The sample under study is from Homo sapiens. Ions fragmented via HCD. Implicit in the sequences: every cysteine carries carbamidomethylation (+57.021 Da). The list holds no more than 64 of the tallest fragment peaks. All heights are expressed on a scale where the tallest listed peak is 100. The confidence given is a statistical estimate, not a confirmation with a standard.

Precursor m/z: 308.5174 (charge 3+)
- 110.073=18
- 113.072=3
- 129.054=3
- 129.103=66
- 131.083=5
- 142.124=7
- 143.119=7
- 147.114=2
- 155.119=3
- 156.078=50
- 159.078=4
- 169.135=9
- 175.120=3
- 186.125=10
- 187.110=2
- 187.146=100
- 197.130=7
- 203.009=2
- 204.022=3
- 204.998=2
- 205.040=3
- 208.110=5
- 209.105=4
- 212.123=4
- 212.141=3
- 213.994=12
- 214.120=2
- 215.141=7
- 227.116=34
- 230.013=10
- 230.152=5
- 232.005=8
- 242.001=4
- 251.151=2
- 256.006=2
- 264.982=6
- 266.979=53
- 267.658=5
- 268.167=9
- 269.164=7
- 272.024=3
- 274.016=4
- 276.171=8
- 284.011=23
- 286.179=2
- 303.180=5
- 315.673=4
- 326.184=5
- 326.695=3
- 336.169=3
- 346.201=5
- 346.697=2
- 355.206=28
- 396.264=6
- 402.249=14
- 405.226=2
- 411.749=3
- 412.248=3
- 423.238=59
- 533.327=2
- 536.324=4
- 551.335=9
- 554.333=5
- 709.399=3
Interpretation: TIGTKPVAH [high]
PTMs: none
Formula: C41H70N12O12
Monoisotopic mass: 922.5236 Da
Mass error: +7.3 ppm
Explained intensity: 56%
Backbone bonds with an ion: 8 of 8
Measured neutral mass: 922.530 Da
Order taken from the database: none
Annotation:
imm H 110.07
internal GT-28 131.08
y1 156.08
internal GT 159.08
a2 187.15
b2-18 197.13
y2-18 209.11
y4^2 212.12
internal TK-18 212.14
b2 215.14
y2 227.12
internal TK 230.15
y5-17^2 267.66
internal PVA 268.17
y5^2 276.17
y3 326.18
y6^2 326.70
y7-18^2 346.20
y7-17^2 346.70
y7^2 355.21
internal KPVA 396.26
y4-18 405.23
y8^2 411.75
y8^2 iso1 412.25
y4 423.24
y5 551.34
y7 709.40